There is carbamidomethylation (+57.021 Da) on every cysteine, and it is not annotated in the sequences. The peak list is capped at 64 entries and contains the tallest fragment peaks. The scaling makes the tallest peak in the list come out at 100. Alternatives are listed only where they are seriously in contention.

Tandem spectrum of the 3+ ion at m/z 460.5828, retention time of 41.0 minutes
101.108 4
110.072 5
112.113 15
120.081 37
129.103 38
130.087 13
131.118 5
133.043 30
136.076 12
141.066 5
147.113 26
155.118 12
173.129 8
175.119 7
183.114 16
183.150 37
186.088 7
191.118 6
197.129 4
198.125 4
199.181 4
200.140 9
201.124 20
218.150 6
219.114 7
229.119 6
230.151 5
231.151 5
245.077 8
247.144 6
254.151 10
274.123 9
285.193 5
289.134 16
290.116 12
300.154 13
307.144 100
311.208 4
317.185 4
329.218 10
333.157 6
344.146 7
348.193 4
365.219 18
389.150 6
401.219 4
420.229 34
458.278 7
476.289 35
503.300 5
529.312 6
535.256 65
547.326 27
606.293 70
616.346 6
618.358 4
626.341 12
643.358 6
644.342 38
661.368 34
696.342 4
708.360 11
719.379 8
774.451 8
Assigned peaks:
  147.113 y1+
  307.144 y2+
  420.229 y3+
  535.256 y4+
  606.293 y5+
  719.379 y6+
  230.151 b2+
  329.218 b3+
  476.289 b4+
  547.326 b5+
  661.368 b6+
  774.451 b7+
  129.103 y1-H2O+
  130.087 y1-NH3+
  289.134 y2-H2O+
  290.116 y2-NH3+
  311.208 b3-H2O+
  458.278 b4-H2O+
  529.312 b5-H2O+
  643.358 b6-H2O+
  644.342 b6-NH3+
  101.108 a1+
  173.129 TV-CO internal
  183.114 TV-H2O internal
  186.088 AN internal
  191.118 FA-CO internal
  201.124 TV internal
  219.114 FA internal
  229.119 DI internal
  247.144 VF internal
  274.123 IC internal
  300.154 IAD internal
  333.157 FAN internal
  348.193 TVF internal
  389.150 DIC internal
  120.081 Imm-F
  133.043 Imm-C(cam)
Matches:
1. KTVFANIADICK (confident)
Modifications: only the fixed ones
Elemental formula: C61H102N16O18S
Explained intensity: 76%
Bonds covered: 10 of 11
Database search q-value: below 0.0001
Source protein: Translation initiation factor IF2/IF5 domain-containing protein (FUG_LOCUS179050, A0A2H3GNT0)
Position in protein: 217-228
Species: Gibberella zeae
Observed mass: 1378.727 Da
Residues whose order the peaks leave open: K1-T2

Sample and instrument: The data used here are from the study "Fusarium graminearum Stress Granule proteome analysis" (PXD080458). Source species: Fusarium graminearum. The protease used was trypsin. Spectra were acquired on Q Exactive.